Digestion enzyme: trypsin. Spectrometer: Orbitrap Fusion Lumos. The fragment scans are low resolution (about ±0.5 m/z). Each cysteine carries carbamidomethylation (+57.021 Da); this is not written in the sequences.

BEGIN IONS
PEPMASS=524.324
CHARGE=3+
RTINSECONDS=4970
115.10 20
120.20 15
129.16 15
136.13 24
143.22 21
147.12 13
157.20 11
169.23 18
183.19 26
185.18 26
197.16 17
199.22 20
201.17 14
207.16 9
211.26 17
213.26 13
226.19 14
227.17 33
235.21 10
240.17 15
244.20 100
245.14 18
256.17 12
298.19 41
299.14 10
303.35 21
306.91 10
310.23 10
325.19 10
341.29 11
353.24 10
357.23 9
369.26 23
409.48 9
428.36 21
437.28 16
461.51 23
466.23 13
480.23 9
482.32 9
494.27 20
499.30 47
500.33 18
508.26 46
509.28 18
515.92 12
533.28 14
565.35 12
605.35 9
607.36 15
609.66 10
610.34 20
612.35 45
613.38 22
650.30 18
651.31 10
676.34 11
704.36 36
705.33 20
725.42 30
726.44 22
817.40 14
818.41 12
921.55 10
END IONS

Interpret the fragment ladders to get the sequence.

Precursor m/z = 524.324, charge = 3+, neutral mass = 1569.950 Da.

y ions read from the C-terminal end; the starting point is water plus a proton (19.018):
y1 147.12: +128.10 = K/Q
y2 244.20: +97.08 = P
y3 357.23: +113.03 = L/I
y4 428.36: +71.13 = A
y5 499.30: +70.94 = A
y6 612.35: +113.05 = L/I
y7 725.42: +113.07 = L/I
y9 921.55: +196.13 = perhaps P + V (order unknown)
Subtracting the last y ion from MH+: 649.41 = residues left unassigned

b series, N-terminal end first, starting from the mass of a proton (1.007):
b2 143.22: +142.21 = a mass that would fit A + A
b3 240.17: +96.95 = P
b4 353.24: +113.07 = L/I
b(n) 650.30: +297.06 = perhaps C(+57.02) + H (order unknown)

These steps get as far as <142.21>PL<297.06><196.13>LLAALP(K/Q), leaving the gaps open. Any L could be I.

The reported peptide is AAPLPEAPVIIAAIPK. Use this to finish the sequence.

Gap 142.21 -> AA (142.074)
Gap 297.06 -> PEA (297.132)
Gap 196.13 -> PV (196.121)
The peptide's calculated mass is 1569.949 Da.

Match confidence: near certain
Annotated peaks: 147.12 y1; 244.20 y2; 357.23 y3; 428.36 y4; 499.30 y5; 612.35 y6; 306.91 y6 2+; 725.42 y7; 921.55 y9; 461.51 y9 2+; 143.22 b2; 240.17 b3; 353.24 b4; 650.30 b7; 480.23 b10 2+; 227.17 y2-NH3; 482.32 y5-NH3; 115.10 a2; 500.33 y5 iso1; 613.38 y6 iso1; 651.31 b7 iso1